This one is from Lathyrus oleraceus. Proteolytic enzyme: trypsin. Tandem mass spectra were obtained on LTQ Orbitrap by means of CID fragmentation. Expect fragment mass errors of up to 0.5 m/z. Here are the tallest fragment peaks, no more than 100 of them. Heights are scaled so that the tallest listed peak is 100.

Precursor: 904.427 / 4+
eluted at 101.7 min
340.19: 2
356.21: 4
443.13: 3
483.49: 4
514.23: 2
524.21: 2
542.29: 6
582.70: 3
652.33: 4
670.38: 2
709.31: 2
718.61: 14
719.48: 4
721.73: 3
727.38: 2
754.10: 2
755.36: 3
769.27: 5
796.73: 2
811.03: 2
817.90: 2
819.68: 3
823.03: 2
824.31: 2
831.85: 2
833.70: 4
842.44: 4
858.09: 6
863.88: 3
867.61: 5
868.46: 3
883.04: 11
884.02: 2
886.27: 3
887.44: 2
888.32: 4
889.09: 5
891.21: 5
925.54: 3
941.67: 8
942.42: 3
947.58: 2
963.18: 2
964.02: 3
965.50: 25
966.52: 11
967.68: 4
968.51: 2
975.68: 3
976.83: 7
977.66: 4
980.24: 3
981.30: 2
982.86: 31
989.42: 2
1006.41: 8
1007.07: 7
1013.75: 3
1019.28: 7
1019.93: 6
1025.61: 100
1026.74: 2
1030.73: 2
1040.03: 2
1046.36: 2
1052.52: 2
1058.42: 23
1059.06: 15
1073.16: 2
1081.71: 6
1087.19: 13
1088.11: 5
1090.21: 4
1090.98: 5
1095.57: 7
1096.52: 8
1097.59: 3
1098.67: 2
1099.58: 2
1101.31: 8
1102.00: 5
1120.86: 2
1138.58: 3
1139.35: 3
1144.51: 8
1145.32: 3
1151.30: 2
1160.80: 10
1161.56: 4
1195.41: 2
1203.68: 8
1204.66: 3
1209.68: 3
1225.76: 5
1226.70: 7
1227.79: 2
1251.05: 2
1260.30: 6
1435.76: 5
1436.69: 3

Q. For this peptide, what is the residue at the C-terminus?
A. Lysine, K.

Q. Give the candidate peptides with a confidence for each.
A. SPEEVGAGDQGHMFGYATDETPELMPLSHVLATK 99%

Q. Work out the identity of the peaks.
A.
443.13  b4
524.21  b5-H2O
542.29  b5
652.33  b7-H2O
670.38  b7
718.61  y13^2+
755.36  y7
842.44  b9
941.67  y17^2+
965.50  y9
966.52  y9 isotope
982.86  y27^3+
1025.61  y29^3+
1040.03  b20^2+
1058.42  y19^2+ or y30^3+
1087.19  y20^2+
1096.52  y10
1097.59  y10 isotope
1144.51  y32^3+
1160.80  y21^2+
1203.68  b23^2+
1209.68  y11

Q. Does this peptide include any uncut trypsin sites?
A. There are none.